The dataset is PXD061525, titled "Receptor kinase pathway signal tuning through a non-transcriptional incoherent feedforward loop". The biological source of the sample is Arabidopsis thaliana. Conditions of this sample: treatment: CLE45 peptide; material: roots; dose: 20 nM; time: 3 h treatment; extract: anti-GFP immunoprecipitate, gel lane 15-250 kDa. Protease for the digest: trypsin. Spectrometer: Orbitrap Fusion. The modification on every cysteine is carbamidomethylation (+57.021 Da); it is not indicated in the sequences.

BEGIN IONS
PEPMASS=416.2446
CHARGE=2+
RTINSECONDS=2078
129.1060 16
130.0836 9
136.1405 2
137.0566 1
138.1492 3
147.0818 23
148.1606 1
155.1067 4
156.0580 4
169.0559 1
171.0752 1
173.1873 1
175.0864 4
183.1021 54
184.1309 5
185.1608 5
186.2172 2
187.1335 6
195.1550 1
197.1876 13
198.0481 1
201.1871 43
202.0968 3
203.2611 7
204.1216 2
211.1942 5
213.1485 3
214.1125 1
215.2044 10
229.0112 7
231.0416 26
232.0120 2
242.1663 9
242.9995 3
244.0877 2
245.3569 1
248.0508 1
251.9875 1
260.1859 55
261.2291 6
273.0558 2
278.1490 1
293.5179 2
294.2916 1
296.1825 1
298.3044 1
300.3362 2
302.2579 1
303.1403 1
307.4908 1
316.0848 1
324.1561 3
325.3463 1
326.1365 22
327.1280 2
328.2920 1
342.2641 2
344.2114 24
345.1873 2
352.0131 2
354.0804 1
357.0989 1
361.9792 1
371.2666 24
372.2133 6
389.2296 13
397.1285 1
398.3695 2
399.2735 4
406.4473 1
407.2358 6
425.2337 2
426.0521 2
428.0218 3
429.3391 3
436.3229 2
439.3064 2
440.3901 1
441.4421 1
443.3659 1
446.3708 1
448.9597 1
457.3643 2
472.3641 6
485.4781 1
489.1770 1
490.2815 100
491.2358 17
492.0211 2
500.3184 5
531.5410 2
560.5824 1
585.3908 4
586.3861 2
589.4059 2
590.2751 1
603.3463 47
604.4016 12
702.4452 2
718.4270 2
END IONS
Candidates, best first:
* EVITELK (35%)
* EVLTELK (35%)
* something unlisted (30%)
Explained peaks for the first candidate: [(490.2815, "y4"), (389.2296, "y3"), (130.0836, "y1-NH3"), (407.2358, "prec-H2O²⁺"), (372.2133, "y3-NH3"), (702.4452, "y6"), (425.2337, "b4-H2O")]